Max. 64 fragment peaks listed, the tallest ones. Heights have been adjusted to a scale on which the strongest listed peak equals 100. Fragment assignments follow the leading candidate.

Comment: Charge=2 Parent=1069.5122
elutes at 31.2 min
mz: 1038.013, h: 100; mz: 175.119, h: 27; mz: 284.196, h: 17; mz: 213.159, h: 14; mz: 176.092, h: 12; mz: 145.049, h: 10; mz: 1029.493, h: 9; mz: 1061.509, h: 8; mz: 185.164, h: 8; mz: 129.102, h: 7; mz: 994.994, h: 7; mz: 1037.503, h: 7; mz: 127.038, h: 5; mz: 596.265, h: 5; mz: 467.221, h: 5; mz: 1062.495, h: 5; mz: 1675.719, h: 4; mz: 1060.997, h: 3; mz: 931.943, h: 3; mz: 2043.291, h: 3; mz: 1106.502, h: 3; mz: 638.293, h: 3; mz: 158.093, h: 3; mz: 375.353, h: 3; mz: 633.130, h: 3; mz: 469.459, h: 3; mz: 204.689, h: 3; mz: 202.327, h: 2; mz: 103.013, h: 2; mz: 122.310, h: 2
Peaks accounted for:
| m/z | ion |
|---|---|
| 175.12 | y1 +R |
| 467.22 | y3 +YE |
| 596.27 | y4 +E |
| 213.16 | b2 +VL |
| 284.20 | b3 +A |
| 158.09 | y1-NH3 |
| 185.16 | a2 |
| 1037.50 | precursor-CH4SO++ |
| 1061.00 | precursor-NH3++ |
Likeliest peptide: VLAVNQENERLM[Oxidation]EEYER (prob. 0.90)
Mods: oxidation on M12
Molecular formula: C89H144N26O33S
Calculated monoisotopic mass: 2137.0110 Da
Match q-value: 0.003
Protein match: Alpha-actinin-2 (Actn2, Q9JI91)
Residues: 272-288
Neutral mass: 2137.010 Da
Order not fixed by the main ion series: V1-L2, V4-E13, Y15-E16

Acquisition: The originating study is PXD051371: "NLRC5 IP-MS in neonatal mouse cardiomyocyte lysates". Species sampled: Mus musculus. Digestion protease: trypsin. Acquisition details: instrument Q Exactive HF, fragmentation HCD.